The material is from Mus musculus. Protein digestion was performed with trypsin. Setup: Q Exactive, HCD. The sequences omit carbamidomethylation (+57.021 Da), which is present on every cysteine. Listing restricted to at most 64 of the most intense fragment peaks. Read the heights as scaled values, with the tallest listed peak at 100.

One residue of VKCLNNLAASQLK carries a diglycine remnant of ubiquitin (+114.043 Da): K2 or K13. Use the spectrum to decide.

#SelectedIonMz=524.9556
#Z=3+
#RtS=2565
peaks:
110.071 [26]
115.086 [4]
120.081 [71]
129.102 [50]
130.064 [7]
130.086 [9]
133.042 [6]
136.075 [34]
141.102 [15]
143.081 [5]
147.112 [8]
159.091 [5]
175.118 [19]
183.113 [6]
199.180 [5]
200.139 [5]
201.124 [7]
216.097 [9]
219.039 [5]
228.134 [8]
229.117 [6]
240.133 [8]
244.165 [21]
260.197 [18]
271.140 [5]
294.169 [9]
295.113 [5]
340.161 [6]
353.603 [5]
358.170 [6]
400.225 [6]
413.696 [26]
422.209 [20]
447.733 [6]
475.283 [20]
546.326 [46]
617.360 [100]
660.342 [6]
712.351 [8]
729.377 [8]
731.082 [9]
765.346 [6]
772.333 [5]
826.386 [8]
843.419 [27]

Assigned site K2: VK(+114.04)CLNNLAASQLK. Judged by y5 at 546.326, y6 at 617.360 and b6 at 843.419, the fit is to K2 and not to K13.

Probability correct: 99%
Assigned peaks:
- 115.086: int(AA-CO)
- 129.102: y1-H2O
- 130.086: y1-NH3
- 133.042: Imm-C(cam)
- 143.081: int(AA)
- 147.112: y1
- 200.139: int(LN-CO)
- 216.097: int(SQ)
- 228.134: int(LN)
- 260.197: y2
- 358.170: int(AASQ)
- 413.696: b6-NH3^2+
- 422.209: b6^2+
- 475.283: y4
- 546.326: y5
- 617.360: y6
- 712.351: b5-NH3
- 729.377: b5
- 826.386: b6-NH3
- 843.419: b6